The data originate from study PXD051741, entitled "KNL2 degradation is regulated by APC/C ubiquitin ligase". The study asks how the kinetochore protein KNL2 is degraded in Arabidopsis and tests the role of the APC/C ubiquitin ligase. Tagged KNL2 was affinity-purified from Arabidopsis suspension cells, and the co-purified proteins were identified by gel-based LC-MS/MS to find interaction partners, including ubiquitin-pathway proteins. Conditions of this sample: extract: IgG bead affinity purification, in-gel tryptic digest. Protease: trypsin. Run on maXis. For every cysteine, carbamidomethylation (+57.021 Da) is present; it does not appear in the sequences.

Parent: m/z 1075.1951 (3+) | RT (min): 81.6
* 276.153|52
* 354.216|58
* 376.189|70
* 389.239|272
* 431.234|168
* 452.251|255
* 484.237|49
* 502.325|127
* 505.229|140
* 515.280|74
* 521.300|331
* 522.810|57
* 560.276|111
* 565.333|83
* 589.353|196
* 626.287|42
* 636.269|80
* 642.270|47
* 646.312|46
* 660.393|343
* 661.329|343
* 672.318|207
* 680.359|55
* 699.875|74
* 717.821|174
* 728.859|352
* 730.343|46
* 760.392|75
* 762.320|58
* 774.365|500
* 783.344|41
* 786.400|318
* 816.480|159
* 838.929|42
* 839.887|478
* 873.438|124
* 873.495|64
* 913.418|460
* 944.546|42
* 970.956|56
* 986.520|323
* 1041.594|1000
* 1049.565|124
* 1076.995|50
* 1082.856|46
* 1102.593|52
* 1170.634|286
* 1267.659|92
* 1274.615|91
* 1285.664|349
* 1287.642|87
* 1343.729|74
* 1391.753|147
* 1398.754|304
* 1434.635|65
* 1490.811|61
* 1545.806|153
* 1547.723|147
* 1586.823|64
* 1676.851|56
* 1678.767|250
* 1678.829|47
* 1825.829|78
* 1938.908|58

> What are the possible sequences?
1. LPSPDYLSICQCLMFLDEPQGVASILEK: 98%

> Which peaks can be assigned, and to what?
276.15 y2 | 376.19 internal-FLD | 389.24 y3 | 502.33 y4 | 505.23 internal-FLDE | 521.30 y10++ | 589.35 y5 | 660.39 y6 | 699.88 y13++ | 786.40 b7 | 816.48 y8 | 838.93 y15++ | 873.44 b8 | 944.55 y9 | 986.52 b9 | 1041.59 y10 | 1170.63 y11 | 1267.66 y12-H2O | 1274.62 b11 | 1285.66 y12 | 1398.75 y13 | 1434.64 b12 | 1545.81 y14 | 1547.72 b13 | 1676.85 y15 | 1678.77 b14 | 1825.83 b15 | 1938.91 b16

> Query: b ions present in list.
b7, b8, b9, b11, b12, b13, b14, b15 and b16.